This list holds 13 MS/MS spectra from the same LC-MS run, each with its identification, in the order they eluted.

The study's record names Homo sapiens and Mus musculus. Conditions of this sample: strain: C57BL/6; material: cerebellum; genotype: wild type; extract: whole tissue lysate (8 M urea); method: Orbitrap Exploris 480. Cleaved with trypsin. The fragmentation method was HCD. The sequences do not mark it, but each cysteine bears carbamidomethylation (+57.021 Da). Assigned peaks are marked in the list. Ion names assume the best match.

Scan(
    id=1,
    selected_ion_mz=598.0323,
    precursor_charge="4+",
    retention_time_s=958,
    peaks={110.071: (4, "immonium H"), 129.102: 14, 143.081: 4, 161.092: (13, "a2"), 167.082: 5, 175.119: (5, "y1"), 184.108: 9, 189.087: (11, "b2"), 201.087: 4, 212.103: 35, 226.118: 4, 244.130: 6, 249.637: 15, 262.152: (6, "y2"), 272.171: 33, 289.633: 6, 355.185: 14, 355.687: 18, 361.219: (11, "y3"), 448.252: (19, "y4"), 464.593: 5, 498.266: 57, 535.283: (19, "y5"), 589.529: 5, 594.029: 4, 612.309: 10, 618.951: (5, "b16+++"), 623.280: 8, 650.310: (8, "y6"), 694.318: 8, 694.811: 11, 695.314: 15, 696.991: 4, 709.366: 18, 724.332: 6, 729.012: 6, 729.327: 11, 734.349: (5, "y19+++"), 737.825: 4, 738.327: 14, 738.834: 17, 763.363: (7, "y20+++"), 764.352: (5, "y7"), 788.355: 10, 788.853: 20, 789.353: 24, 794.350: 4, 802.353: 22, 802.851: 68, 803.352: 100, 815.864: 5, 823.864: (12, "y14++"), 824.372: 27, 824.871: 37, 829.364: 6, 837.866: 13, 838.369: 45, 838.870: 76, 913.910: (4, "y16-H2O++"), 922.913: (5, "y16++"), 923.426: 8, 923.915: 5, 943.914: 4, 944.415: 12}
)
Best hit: TSLDKPTEHTKEEENDSSVSR [highly likely]

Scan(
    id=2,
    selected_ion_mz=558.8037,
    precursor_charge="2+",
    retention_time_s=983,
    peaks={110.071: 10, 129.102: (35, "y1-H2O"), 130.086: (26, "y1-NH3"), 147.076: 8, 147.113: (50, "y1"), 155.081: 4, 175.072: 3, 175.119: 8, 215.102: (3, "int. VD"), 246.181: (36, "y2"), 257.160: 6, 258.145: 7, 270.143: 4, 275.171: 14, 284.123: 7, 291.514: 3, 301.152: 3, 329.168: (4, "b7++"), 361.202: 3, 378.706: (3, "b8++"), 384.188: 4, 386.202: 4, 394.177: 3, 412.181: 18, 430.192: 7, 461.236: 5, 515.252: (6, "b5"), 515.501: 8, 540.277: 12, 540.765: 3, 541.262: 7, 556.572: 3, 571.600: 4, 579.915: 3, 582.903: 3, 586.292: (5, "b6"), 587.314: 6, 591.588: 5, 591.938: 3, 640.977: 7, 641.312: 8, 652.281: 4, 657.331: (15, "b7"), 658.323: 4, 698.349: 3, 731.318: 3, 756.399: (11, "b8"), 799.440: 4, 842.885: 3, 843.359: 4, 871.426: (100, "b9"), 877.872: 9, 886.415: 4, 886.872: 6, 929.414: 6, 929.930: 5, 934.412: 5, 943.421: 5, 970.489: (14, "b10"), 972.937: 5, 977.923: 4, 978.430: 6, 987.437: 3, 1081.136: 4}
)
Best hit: SREAAAAVDVK [almost certain]

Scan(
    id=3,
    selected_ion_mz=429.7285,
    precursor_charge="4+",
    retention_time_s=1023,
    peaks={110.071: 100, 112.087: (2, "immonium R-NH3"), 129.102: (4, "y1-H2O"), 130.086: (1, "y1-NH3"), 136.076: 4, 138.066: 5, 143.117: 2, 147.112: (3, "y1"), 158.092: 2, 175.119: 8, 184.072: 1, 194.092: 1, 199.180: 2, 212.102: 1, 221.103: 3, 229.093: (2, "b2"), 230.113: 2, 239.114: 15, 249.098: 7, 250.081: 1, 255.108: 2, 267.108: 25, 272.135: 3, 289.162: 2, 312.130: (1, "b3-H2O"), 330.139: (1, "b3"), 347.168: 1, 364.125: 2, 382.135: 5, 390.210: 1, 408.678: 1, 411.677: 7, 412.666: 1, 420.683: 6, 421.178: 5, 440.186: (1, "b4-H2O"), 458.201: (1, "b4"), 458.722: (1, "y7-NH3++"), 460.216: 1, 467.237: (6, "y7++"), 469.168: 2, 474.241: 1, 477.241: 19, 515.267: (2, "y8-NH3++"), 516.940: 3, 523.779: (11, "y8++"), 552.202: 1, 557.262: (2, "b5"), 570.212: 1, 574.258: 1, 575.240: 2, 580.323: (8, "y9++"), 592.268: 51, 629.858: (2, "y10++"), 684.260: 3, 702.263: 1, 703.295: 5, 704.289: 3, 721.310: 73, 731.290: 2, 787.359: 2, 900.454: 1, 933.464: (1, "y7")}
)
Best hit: NNTQVLINCRNNKK [highly likely]

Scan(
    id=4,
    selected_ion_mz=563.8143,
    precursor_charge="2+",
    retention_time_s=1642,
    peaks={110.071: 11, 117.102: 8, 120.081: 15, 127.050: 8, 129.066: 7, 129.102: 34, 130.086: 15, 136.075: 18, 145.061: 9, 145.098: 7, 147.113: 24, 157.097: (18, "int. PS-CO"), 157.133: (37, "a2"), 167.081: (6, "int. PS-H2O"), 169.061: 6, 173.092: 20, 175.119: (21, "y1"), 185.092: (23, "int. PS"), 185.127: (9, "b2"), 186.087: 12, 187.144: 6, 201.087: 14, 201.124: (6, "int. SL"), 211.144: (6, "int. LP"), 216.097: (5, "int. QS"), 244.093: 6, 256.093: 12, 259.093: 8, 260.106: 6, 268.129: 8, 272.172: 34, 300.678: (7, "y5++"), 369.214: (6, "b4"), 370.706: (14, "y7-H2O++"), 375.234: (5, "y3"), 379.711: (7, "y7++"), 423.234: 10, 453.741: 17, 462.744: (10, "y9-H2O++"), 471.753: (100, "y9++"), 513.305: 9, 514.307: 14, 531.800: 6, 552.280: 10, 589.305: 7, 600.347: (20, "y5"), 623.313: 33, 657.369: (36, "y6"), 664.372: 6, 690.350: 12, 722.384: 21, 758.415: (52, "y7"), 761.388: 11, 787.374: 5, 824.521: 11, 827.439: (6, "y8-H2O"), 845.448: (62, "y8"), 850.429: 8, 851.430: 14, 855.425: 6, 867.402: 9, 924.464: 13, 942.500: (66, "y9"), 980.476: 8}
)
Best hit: ALPSTGPQSLR [almost certain]

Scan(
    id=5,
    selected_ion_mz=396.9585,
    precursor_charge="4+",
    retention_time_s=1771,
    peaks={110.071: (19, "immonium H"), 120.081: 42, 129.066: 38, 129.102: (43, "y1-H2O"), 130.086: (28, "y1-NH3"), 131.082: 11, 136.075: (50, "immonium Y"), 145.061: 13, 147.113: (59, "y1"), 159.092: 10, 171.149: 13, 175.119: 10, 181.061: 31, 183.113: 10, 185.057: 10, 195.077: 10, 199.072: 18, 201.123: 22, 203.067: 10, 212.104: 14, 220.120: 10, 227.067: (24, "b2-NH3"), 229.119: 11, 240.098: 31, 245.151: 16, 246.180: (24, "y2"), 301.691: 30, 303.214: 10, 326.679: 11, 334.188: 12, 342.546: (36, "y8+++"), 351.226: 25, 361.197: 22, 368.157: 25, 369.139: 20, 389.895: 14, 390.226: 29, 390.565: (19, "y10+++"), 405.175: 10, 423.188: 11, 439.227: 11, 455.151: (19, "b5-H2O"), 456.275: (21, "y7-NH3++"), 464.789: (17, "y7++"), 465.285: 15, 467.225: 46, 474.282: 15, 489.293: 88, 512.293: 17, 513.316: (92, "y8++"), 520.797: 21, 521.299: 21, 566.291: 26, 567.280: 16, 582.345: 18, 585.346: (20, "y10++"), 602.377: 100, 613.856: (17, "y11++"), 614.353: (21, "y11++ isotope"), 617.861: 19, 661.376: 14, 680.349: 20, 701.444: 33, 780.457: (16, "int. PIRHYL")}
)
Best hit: QDDGGSPIRHYLVK [highly likely]

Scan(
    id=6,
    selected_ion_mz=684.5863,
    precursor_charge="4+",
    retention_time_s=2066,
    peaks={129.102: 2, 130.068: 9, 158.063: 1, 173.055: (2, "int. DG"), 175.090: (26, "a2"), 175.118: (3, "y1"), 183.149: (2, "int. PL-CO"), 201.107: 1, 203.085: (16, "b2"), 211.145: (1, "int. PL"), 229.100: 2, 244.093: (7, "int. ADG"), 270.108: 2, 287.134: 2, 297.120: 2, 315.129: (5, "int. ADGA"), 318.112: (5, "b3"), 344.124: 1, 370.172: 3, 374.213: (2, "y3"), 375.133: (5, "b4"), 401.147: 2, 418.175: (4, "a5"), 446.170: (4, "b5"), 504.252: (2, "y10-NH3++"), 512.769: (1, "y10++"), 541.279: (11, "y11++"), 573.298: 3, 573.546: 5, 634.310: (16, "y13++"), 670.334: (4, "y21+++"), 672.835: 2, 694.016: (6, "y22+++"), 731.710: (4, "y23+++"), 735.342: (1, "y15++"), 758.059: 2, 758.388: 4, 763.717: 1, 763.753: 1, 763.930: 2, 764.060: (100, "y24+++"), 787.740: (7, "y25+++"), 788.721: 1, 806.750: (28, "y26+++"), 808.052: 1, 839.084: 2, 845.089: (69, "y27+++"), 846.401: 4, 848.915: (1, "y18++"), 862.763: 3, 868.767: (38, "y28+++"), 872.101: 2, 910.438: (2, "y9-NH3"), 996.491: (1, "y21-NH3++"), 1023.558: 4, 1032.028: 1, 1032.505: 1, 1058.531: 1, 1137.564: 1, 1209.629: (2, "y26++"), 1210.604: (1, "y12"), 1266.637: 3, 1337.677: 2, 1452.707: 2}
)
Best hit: MADGAPLAGVRGGLSDGEGPPGGRGEAQR [almost certain]

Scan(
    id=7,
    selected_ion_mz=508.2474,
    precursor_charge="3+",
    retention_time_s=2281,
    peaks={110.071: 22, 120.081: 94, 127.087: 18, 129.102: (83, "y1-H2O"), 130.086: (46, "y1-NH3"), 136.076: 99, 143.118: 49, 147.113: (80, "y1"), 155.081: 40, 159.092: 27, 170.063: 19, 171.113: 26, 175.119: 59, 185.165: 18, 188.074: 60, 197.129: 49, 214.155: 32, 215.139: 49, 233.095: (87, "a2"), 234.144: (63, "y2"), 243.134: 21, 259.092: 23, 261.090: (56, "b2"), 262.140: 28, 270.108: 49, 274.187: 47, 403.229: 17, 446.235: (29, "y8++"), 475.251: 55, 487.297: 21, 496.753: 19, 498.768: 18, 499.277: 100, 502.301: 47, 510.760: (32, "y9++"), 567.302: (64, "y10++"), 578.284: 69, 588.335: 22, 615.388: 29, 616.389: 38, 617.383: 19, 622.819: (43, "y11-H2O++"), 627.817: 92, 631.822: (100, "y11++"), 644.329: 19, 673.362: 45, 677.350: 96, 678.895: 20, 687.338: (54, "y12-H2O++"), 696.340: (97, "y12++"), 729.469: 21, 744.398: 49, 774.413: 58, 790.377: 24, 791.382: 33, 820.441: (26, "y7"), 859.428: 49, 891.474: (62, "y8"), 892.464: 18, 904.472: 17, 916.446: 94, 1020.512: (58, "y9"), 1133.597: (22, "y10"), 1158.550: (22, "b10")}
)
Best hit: MEELEAGRELMSK [almost certain]

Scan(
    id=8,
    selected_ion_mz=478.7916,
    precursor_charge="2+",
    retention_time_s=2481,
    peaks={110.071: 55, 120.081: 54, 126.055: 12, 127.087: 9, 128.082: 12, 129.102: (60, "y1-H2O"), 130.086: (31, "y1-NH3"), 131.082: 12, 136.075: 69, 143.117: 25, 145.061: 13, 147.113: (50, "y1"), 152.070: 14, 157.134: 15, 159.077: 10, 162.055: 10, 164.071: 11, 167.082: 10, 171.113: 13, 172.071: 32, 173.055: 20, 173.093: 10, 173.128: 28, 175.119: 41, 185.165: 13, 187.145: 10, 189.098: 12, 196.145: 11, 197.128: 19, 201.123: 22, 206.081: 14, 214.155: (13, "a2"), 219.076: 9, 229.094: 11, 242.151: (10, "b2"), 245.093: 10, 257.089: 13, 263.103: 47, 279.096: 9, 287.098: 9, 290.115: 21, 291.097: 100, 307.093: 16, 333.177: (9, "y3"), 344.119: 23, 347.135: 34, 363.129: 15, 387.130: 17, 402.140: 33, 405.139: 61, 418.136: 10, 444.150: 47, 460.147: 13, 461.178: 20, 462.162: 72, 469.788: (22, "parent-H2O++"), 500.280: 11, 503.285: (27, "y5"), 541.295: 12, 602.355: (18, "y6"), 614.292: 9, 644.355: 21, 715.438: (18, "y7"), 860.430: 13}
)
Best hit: QLLVGLADK [highly likely]

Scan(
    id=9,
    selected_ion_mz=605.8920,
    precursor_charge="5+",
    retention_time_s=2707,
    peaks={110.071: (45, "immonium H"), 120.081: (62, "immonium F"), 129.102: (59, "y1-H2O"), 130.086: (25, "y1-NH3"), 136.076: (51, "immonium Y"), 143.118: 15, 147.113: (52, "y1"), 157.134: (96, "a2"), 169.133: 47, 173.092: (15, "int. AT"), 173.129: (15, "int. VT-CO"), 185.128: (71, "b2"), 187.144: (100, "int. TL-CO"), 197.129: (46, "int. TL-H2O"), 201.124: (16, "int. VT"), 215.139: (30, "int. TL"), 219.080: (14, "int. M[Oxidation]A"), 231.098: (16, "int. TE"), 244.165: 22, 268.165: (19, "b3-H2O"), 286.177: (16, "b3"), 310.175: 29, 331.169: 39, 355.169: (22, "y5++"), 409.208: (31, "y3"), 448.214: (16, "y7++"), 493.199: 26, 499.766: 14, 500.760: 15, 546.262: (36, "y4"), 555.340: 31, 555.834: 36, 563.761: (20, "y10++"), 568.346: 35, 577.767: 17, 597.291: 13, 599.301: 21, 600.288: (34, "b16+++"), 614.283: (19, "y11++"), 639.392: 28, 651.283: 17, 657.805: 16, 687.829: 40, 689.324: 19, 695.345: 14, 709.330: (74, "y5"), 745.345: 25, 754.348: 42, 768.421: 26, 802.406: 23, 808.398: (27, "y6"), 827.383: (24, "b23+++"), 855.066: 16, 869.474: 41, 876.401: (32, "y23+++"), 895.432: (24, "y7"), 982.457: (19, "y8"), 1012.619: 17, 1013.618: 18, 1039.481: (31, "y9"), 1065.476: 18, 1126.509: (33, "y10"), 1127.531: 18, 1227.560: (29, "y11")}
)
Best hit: LATLM[Oxidation]ATEEGRPHFEVTSGSSVYHFDK [almost certain]

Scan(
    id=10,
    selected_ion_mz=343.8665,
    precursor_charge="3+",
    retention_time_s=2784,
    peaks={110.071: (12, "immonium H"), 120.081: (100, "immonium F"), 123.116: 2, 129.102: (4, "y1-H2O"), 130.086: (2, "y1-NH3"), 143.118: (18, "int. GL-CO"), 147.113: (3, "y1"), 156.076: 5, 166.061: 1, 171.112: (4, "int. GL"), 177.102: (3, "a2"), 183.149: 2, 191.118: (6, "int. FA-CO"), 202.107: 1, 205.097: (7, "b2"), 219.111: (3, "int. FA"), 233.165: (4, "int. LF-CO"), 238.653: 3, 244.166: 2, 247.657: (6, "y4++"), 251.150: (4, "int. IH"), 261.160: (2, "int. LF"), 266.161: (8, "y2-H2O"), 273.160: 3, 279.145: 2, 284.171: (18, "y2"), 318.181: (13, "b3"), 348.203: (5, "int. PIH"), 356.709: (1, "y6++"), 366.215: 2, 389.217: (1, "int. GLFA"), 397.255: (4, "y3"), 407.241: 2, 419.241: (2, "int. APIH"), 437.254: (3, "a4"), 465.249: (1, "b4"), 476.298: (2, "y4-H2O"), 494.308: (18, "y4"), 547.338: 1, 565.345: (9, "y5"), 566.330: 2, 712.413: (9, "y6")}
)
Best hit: FGLFAPIHK [almost certain]

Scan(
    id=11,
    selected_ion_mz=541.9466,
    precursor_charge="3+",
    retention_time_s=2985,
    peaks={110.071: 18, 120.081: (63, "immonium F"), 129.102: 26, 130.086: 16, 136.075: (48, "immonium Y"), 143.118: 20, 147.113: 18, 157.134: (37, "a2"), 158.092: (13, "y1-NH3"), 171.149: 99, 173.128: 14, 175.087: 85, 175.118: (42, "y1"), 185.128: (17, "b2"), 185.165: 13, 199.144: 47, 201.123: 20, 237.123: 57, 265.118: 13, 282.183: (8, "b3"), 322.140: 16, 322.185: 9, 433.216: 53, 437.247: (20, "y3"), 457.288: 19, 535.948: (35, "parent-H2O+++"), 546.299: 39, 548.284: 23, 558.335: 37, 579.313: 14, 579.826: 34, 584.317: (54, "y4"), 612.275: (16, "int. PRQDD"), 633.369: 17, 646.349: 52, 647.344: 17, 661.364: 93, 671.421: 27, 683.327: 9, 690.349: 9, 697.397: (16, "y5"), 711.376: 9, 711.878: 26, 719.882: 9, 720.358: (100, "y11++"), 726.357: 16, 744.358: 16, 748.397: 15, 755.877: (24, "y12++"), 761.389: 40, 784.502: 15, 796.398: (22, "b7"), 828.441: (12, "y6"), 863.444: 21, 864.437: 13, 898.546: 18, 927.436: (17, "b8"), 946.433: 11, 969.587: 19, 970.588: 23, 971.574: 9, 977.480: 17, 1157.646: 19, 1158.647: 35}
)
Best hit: LAPRQDDMLFYVR [almost certain]

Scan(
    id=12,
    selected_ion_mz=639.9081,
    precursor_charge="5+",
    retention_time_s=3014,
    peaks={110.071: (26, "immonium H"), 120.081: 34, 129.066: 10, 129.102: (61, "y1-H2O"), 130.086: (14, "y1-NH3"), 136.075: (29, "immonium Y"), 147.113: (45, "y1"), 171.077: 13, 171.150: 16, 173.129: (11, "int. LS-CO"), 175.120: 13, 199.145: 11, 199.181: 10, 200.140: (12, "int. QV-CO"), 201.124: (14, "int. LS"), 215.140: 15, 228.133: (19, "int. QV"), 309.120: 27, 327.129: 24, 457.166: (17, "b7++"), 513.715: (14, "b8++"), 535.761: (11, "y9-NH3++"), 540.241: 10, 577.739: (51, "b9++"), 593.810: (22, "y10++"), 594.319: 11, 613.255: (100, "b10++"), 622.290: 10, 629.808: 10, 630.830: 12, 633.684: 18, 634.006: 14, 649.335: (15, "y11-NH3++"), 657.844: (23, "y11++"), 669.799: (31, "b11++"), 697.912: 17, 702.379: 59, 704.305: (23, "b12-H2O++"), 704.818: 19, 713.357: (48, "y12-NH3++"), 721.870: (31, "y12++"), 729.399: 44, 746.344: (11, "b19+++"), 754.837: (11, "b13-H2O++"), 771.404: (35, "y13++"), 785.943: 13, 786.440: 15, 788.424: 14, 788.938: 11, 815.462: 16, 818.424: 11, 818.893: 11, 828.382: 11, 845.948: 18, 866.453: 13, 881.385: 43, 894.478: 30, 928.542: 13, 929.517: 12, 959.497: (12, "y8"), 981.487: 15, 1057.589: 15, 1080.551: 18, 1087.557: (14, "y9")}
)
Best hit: HCAYEHDIQALSTQVQQVQDDGQRLQK [highly likely]

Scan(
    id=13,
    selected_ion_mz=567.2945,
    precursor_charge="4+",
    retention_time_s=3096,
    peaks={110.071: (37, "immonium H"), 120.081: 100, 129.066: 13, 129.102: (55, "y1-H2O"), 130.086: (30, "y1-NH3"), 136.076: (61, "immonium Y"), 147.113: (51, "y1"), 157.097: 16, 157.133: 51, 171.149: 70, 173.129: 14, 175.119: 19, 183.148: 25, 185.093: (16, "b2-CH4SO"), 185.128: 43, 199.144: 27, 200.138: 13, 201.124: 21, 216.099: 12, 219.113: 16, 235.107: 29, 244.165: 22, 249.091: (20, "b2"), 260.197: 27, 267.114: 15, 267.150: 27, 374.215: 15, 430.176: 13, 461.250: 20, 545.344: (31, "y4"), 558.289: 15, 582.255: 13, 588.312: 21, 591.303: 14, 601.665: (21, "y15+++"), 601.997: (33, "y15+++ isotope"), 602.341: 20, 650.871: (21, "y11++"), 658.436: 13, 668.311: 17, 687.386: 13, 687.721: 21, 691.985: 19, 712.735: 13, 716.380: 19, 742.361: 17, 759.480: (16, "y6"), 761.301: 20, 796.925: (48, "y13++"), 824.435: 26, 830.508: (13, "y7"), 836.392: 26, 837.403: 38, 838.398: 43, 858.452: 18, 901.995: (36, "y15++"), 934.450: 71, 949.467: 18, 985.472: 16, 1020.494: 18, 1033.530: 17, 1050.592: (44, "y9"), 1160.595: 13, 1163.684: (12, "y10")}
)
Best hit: M[Oxidation]TTNPIYEHIGYATLLREK [almost certain]